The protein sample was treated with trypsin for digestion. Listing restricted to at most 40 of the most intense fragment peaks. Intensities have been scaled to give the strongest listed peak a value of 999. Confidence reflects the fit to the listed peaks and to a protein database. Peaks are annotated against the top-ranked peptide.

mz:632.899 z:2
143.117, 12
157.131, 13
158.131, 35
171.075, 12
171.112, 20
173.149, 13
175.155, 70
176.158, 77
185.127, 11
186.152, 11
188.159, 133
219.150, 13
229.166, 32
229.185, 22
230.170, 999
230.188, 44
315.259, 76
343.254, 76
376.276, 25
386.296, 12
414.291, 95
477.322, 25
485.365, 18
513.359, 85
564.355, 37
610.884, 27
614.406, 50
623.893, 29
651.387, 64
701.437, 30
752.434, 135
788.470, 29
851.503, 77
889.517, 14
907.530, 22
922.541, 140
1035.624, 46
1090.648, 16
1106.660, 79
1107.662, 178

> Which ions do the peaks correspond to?
376.28 [y1 +K[TMT6plex]], 477.32 [y2 +T], 564.36 [y3 +S], 651.39 [y4 +S], 752.43 [y5 +T], 851.50 [y6 +V], 922.54 [y7 +A], 343.25 [b1 +[TMT6plex]-I], 414.29 [b2 +A], 513.36 [b3 +V], 614.41 [b4 +T], 701.44 [b5 +S], 788.47 [b6 +S], 889.52 [b7 +T], 315.26 [a1], 386.30 [a2], 485.37 [a3], 623.89 [precursor-H2O++], 230.17 [cleaved tag]

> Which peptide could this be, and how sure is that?
[TMT6plex]-IAVTSSTK[TMT6plex]
Assignment confidence: 99%

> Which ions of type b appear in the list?
b1, b2, b3, b4, b5, b6 and b7.

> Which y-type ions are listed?
y1, y2, y3, y4, y5, y6 and y7.

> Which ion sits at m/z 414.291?
Assignment for m/z 414.291: b2, i.e. the first 2 residues (IA), charge 1+.